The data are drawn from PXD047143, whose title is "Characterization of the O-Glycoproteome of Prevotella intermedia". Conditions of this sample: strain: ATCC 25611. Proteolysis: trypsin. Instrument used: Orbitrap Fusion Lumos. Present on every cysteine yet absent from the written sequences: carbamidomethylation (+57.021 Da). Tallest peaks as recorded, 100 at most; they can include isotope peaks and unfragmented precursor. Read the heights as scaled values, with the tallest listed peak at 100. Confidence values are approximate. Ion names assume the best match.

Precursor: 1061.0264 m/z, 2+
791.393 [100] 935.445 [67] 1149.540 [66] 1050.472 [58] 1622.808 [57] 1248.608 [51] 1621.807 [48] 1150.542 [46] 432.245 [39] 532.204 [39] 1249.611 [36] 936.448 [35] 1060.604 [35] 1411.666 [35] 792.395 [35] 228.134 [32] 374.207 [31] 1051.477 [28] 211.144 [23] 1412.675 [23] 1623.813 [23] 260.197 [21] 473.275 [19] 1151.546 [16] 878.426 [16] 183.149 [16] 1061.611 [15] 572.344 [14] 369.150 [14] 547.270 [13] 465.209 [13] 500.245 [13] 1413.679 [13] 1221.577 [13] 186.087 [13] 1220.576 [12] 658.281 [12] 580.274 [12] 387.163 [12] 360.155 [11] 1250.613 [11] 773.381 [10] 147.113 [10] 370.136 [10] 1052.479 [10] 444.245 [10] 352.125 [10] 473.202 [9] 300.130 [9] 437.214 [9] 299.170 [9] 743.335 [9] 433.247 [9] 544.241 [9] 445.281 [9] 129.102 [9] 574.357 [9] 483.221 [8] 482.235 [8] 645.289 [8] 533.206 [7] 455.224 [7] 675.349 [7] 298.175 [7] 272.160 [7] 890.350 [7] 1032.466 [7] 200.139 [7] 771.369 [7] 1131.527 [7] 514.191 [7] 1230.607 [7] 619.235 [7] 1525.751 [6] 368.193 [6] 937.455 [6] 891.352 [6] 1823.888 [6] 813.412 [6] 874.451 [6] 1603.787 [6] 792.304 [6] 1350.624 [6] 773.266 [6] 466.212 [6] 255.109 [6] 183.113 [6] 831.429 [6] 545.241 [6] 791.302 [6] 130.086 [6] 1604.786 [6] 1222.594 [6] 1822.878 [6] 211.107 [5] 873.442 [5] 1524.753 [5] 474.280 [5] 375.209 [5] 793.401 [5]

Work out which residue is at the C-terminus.
That is lysine (K).

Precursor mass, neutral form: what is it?
2120.038 Da. Working: subtract the proton mass 1.00728 from the m/z, then multiply by 2.

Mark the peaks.
y1 +K at 147.11, y2 +I at 260.20, y4 +GD at 432.25, y5 +D at 547.27, y7 +PF at 791.39, y8 +S at 878.43, y9 +G at 935.45, y10 +D at 1050.47, y11 +V at 1149.54, y12 +V at 1248.61, y13 +Y at 1411.67, y14 +L at 1524.75, y15 +P at 1621.81, y18 +GGS at 1822.88, b2 +IN at 228.13, b3 +A at 299.17, b6 +GGS at 500.25, b9 +PLY at 873.44, y1-H2O at 129.10, y1-NH3 at 130.09, y7-H2O at 773.38, y10-H2O at 1032.47, y11-H2O at 1131.53, y12-H2O at 1230.61, y15-H2O at 1603.79, b2-NH3 at 211.11, b6-H2O at 482.24, b6-NH3 at 483.22, b7-NH3 at 580.27, a2 at 200.14, int. PL-CO at 183.15, int. NA at 186.09, int. PL at 211.14, int. SPL at 298.18, int. NAGG at 300.13, int. PFD at 360.16, int. PLY at 374.21, int. PLYV at 473.28, int. PFDGD at 532.20, int. PLYVV at 572.34, int. PFDGDI at 645.29, int. PLY M+1 at 375.21, y4 M+1 at 433.25, int. PLYV M+1 at 474.28, int. PFDGD M+1 at 533.21, y7 M+1 at 792.40, y7 M+2 at 793.40, b9 M+1 at 874.45, y9 M+1 at 936.45, y9 M+2 at 937.46, y10 M+1 at 1051.48, y10 M+2 at 1052.48, y11 M+1 at 1150.54, y11 M+2 at 1151.55, y12 M+1 at 1249.61, y12 M+2 at 1250.61, y13 M+1 at 1412.68, y13 M+2 at 1413.68, y14 M+1 at 1525.75, y15-H2O M+1 at 1604.79, y15 M+1 at 1622.81, y15 M+2 at 1623.81, y18 M+1 at 1823.89

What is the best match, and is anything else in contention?
INAGGSPLYVVDGSPFDGDIK
Estimated probability: 99%

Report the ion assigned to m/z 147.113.
Peak at m/z 147.113, assigned y1: the last residue (K), charge 1+.

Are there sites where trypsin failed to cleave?
It has none.

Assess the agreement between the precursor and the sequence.
The error is -2.1 ppm relative to the theoretical m/z of 1061.0286.